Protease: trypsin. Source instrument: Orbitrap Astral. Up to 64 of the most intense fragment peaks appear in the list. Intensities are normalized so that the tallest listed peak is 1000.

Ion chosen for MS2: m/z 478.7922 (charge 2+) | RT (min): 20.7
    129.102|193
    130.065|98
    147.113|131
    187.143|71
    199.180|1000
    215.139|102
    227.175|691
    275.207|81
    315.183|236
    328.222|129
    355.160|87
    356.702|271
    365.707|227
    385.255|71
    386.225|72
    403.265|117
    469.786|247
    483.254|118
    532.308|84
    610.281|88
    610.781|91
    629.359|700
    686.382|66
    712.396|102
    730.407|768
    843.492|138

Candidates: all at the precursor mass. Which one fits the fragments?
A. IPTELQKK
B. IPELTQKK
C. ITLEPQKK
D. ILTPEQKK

D (ILTPEQKK).

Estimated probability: 99%
Annotation:
129.102  y1-H2O
147.113  y1
187.143  LT-CO internal
199.180  a2
215.139  LT internal
227.175  b2
275.207  y2
315.183  y5 2+
328.222  b3
355.160  PEQ internal
356.702  y6-H2O 2+
365.707  y6 2+
385.255  y3-H2O
403.265  y3
469.786  precursor-H2O 2+
483.254  PEQK internal
532.308  y4
629.359  y5
712.396  y6-H2O
730.407  y6
843.492  y7